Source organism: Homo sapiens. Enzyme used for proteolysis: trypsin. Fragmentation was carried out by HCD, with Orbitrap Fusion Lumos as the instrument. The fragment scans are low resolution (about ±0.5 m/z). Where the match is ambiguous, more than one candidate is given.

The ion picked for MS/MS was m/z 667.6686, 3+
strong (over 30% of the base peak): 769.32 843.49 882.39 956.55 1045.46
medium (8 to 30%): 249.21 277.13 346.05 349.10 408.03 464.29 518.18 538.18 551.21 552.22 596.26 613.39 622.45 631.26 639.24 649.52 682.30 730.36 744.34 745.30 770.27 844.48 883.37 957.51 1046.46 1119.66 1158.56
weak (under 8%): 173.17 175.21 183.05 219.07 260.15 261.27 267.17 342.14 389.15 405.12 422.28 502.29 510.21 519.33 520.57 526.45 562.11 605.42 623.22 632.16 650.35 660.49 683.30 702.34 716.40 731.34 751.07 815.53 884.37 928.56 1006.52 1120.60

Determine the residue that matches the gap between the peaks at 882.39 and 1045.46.
Here the gap is 163.07, a match for tyrosine (Y) with its residue mass of 163.06.

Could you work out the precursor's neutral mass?
Using (m/z − 1.00728) × 3, the mass is 1999.984 Da.

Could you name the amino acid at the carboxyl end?
K, lysine.

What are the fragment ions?
175.21,y3++
349.10,y3+
464.29,y4+
502.29,b5+
551.21,y5+
552.22,y5+ isotope
613.39,b6-H2O+
631.26,b6+
632.16,b6+ isotope
660.49,b12++
682.30,y6+
683.30,y6+ isotope
716.40,a7+
744.34,b7+
745.30,b7+ isotope
769.32,y7+
770.27,y7+ isotope
843.49,b8+
844.48,b8+ isotope
882.39,y8+
883.37,y8+ isotope
956.55,b9+
957.51,b9+ isotope
1045.46,y9+
1046.46,y9+ isotope
1119.66,b10+
1120.60,b10+ isotope
1158.56,y10+

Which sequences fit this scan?
LPAGYEIVLYISMSDSDK 99%

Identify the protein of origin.
Protein-arginine deiminase type-2 (PADI2, Q9Y2J8), residues 194 to 211.

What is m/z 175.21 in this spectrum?
The signal at m/z 175.21 is annotated y3++: the last 3 residues (SDK), charge 2+.